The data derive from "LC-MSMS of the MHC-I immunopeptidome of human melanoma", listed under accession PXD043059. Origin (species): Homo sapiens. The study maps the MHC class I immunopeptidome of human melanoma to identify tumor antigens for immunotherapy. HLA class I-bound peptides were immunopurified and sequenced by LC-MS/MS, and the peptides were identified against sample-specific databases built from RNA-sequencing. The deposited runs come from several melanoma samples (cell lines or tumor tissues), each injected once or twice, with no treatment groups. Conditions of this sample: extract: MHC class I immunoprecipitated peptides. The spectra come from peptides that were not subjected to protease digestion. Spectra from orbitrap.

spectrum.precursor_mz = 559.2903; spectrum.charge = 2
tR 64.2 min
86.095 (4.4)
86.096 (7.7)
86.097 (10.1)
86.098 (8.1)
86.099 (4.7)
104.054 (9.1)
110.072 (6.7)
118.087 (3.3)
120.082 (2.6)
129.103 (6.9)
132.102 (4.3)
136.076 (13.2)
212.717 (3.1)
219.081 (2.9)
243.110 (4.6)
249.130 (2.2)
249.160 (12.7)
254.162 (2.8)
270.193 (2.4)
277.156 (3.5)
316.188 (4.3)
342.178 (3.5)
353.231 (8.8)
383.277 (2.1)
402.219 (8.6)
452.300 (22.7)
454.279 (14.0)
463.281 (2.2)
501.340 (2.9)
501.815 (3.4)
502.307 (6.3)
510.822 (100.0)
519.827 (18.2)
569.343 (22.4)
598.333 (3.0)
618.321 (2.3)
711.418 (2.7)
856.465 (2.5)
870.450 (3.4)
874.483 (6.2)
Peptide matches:
  RLQNELDMV (45%)
Peak annotations:
- 86.096: Imm-L/I
- 104.054: Imm-M
- 118.087: y1
- 249.130: y2
- 270.193: b2